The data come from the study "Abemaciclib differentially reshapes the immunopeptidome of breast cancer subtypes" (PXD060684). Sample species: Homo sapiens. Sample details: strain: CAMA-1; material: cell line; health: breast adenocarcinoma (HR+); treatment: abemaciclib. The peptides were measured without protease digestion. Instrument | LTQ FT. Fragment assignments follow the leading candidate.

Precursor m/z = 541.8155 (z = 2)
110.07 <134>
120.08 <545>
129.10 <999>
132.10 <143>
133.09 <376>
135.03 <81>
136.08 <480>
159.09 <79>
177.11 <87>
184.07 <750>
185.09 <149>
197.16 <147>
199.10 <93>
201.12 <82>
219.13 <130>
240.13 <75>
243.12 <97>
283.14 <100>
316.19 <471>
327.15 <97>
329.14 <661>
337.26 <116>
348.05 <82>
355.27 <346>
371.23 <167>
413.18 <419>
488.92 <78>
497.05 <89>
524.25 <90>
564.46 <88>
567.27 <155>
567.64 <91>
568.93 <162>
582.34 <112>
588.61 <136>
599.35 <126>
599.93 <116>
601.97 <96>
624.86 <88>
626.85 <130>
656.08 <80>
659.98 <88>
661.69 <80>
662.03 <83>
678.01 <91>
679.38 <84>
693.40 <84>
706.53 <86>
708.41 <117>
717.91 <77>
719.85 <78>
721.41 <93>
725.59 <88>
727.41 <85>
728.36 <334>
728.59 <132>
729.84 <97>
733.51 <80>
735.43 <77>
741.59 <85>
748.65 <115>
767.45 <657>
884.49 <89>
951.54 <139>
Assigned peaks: 132.10 [y_1 +L] | 219.13 [y_2 +S] | 316.19 [y_3 +P] | 728.36 [y_6 +PWE] | 355.27 [b_3 +KLL] | 767.45 [b_6 +PWE] | 951.54 [b_8 +PS] | 201.12 [y_2-H2O] | 337.26 [b_3-H2O] | 413.18 [int(PWE)] | 159.09 [Imm-W]
Leading candidate: KLLPWEPSL 99%
Formula: C53H83N11O13
Error: -0.7 ppm
Intensity explained: 25%
Bonds covered: 4 of 8
Protein: Glutathione hydrolase 6 (GGT6, Q6P531)
Residues: 12-20
Species: Homo sapiens
Neutral mass: 1081.616 Da
Order not fixed by the main ion series: K1-L3, P4-E6